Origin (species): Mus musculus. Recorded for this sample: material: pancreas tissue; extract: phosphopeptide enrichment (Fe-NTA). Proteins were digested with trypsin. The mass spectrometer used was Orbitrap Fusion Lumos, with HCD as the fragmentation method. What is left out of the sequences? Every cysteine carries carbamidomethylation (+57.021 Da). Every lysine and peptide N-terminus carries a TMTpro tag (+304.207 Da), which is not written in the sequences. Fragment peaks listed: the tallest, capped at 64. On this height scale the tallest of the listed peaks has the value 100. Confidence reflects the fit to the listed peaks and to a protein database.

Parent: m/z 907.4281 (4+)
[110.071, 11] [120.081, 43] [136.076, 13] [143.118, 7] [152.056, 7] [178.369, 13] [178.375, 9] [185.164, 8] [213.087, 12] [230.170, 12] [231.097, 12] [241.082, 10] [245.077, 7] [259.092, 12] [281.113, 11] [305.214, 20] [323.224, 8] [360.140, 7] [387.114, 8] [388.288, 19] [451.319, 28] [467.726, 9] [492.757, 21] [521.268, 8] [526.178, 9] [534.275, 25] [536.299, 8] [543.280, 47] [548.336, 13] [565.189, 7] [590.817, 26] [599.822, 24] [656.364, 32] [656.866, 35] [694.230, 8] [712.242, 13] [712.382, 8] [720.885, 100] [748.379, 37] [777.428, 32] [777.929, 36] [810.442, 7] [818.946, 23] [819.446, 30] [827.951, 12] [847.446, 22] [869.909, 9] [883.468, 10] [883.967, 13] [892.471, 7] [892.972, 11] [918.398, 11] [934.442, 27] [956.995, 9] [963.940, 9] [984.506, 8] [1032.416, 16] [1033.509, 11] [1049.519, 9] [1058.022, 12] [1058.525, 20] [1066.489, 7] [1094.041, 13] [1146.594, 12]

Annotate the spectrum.
110.07	immonium H
213.09	int. PD
231.10	int. TE
241.08	int. EE-H2O
259.09	int. EE
305.21	tag ion
360.14	int. TEE
492.76	b7^2
534.28	b8-H2O^2
536.30	b3
543.28	b8^2
548.34	int. DK
590.82	b9-H2O^2
599.82	b9^2
656.36	b10^2
656.87	b10^2 iso1
720.89	b11^2
748.38	b5
777.43	b12^2
777.93	b12^2 iso1
818.95	b13-H2O^2
819.45	a6
827.95	b13^2
847.45	b6
883.47	b14-H2O^2
883.97	b14-H2O^2 iso1
892.47	b14^2
892.97	b14^2 iso1
957.00	b15^2
984.51	b7
1032.42	y6-H3PO4
1058.02	b17^2
1058.53	b17^2 iso1

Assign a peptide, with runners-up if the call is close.
GSSPDVHTLLEITEESDAVLVDKS(+79.97)DS(+79.97)D
Match probability: 98%

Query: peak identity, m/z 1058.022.
The ion at m/z 1058.022 is b17^2, corresponding to the first 17 residues (GSSPDVHTLLEITEESD), charge 2+.

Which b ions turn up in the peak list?
b3, b5, b6, b7, b8, b9, b10, b11, b12, b13, b14, b15 and b17.

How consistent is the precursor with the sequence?
Theoretical m/z 907.4278; mass error +0.3 ppm.

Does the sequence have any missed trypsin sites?
Yes; the enzyme missed 1, after K23.